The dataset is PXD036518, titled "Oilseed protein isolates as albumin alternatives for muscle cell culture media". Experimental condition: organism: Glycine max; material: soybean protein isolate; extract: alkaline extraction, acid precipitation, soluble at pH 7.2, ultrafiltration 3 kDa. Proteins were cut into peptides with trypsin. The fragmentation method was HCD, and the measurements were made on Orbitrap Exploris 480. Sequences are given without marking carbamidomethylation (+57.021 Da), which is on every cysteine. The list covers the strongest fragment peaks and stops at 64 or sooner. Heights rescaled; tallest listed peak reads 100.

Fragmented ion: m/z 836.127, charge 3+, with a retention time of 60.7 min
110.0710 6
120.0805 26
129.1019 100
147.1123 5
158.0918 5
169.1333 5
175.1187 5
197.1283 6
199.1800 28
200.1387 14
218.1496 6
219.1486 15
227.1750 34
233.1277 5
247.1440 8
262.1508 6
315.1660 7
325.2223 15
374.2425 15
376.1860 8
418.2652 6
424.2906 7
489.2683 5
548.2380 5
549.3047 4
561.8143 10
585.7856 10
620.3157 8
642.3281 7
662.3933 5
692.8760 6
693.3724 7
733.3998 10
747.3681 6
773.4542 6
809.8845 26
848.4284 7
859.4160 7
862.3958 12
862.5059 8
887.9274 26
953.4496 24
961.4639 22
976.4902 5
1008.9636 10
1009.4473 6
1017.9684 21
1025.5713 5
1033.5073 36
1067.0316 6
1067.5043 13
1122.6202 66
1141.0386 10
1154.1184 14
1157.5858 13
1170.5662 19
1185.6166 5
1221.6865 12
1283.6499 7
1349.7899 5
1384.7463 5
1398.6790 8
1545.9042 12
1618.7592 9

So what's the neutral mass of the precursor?
Computed: 2505.359 Da. Method: (m/z − 1.00728) × 3.

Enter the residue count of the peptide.
The peptide is 23 residues long.

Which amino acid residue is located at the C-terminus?
It is lysine (K).

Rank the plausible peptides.
1. AKDTTMVDVPVKVPYSILMSLAK, 99%

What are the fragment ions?
* 129.1019 = y1-H2O
* 147.1123 = y1
* 200.1387 = b2
* 218.1496 = y2
* 315.1660 = b3
* 325.2223 = int(PVK)
* 418.2652 = y4
* 424.2906 = int(VPVK)
* 549.3047 = y5
* 561.8143 = y10 2+
* 662.3933 = y6
* 692.8760 = b13 2+
* 693.3724 = b13 2+ isotope
* 747.3681 = b7
* 773.4542 = y14 2+
* 862.3958 = b8
* 862.5059 = y8
* 961.4639 = b9
* 1025.5713 = y9
* 1122.6202 = y10
* 1154.1184 = y21 2+
* 1157.5858 = b11
* 1221.6865 = y11
* 1349.7899 = y12
* 1384.7463 = b13
* 1545.9042 = y14
Probably mixed in: LLFVEMGVGYDLHGQDITAAAMR/3 at m/z 836.42, with y1 175.1187, b2 227.1750, b3 374.2425, y6 620.3157, y7 733.3998, y8 848.4284, y9 976.4902, y10 1033.5073, y11 1170.5662, y12 1283.6499, y13 1398.6790, y15 1618.7592